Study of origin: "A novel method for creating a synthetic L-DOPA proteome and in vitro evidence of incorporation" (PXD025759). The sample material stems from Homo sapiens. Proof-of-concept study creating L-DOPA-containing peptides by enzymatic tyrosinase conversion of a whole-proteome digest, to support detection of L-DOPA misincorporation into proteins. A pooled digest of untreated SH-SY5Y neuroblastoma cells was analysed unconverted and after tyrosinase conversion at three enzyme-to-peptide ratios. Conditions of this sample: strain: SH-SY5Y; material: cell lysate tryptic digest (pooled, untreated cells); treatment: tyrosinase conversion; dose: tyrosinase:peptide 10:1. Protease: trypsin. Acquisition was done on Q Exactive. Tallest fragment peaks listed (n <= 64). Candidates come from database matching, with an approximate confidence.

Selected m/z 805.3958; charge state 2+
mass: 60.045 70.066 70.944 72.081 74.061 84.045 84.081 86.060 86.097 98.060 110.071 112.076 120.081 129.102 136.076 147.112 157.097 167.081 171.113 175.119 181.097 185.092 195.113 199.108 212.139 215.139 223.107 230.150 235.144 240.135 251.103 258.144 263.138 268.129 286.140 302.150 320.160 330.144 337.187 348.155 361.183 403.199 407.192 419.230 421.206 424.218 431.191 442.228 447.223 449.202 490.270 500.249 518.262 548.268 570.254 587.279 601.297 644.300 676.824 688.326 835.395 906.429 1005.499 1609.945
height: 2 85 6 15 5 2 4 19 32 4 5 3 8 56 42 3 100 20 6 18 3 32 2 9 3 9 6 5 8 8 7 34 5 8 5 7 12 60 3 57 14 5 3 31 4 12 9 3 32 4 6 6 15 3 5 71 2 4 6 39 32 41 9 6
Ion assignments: 175.12 y1; 361.18 y3; 587.28 y5; 688.33 y6; 835.40 y7; 906.43 y8; 1005.50 y9; 676.82 y12^2; 157.10 b1; 258.14 b2; 442.23 b4; 570.25 y5-NH3; 240.14 b2-H2O; 337.19 b3-H2O; 424.22 b4-H2O; 129.10 a1; 230.15 a2; 167.08 int(PS-H2O); 171.11 int(VA); 181.10 int(TP-H2O); 185.09 int(PS); 199.11 int(TP); 223.11 int(SY-CO); 235.14 int(YV-CO); 251.10 int(SY); 263.14 int(YV); 268.13 int(TPS-H2O); 286.14 int(TPS); 302.15 int(AFT-H2O); 320.16 int(AFT); 330.14 int(PSY-H2O); 348.16 int(PSY); 419.23 int(VAFT); 421.21 int(SYVA); 447.22 int(PSYV); 449.20 int(TPSY); 518.26 int(PSYVA); 60.05 S immonium; 70.07 P immonium; 72.08 V immonium; 74.06 T immonium; 84.05 E-H2O immonium; 86.10 L/I immonium; 120.08 F immonium; 136.08 Y immonium
Rank 1: (carb)-ITPSYVAFTPEGER - good, 90%
Modified residues: carbamylation on the N-terminus | Formula: C72H108N18O24 | Monoisotopic mass: 1608.7784 Da | Mass error: -0.8 ppm | Matched intensity: 91% | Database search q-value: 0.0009 | Protein: Endoplasmic reticulum chaperone BiP (HSPA5, P11021) | Measured neutral mass: 1608.777 Da